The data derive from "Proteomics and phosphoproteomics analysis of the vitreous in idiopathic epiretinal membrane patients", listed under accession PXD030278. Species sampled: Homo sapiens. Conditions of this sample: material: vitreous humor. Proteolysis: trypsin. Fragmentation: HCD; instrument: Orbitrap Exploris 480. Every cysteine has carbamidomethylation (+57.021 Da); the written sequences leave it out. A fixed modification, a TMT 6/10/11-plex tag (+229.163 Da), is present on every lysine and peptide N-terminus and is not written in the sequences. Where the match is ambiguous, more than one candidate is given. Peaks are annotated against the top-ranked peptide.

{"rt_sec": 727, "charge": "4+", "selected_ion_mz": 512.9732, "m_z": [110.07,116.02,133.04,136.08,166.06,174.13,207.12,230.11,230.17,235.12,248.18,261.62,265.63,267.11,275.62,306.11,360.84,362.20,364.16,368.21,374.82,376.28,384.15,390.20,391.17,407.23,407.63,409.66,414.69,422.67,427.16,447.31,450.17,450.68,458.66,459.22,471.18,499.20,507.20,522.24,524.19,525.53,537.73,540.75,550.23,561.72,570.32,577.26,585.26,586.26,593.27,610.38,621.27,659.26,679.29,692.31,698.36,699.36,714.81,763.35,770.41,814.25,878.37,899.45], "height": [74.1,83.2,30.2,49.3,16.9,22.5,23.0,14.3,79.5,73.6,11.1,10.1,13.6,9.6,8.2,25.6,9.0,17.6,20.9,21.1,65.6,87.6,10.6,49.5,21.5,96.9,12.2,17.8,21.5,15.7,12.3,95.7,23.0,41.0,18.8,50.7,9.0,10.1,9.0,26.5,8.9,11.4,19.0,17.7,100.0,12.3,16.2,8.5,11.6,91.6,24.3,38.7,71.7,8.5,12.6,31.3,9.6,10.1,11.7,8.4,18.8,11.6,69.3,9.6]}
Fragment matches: none made
Sequence: unknown